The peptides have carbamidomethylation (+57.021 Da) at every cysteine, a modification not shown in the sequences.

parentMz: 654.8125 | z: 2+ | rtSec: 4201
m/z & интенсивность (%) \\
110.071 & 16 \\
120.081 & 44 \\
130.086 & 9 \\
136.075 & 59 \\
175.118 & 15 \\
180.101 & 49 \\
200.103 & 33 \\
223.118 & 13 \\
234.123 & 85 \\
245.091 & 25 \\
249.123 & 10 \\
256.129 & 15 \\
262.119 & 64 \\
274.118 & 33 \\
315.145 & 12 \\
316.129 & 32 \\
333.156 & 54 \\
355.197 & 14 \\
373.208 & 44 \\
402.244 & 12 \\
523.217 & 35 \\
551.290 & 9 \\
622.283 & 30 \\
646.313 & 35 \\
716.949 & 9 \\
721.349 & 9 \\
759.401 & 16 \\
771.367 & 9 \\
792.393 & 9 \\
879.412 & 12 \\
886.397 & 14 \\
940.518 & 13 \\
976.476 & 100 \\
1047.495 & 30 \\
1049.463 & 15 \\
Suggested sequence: NFAPSAVVSECK
Estimated confidence: 0.90
Mods: only the fixed ones
Molecular formula: C56H89N15O19S
Calculated mass: 1307.6180 Da
Explained intensity: 62%
Bonds covered: 7 of 11
Protein match: Elongation factor 1-alpha (PBANKA_1133300, A0A077XDU3)
Measured neutral mass: 1307.610 Da
Cleavage: one end was not made by the enzyme
Order taken from the database: N1-F2, S9-K12
Assigned peaks: 523.217 -> y4, 622.283 -> y5, 721.349 -> y6, 792.393 -> y7, 879.412 -> y8, 976.476 -> y9, 1047.495 -> y10, 262.119 -> b2, 333.156 -> b3, 130.086 -> y1-NH3, 245.091 -> b2-NH3, 315.145 -> b3-H2O, 316.129 -> b3-NH3, 234.123 -> a2, 646.313 -> prec-NH3 2+, 256.129 -> internal APS, 355.197 -> internal PSAV, 120.081 -> Imm-F

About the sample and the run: Cleavage enzyme: trypsin. Measured on Q Exactive Plus.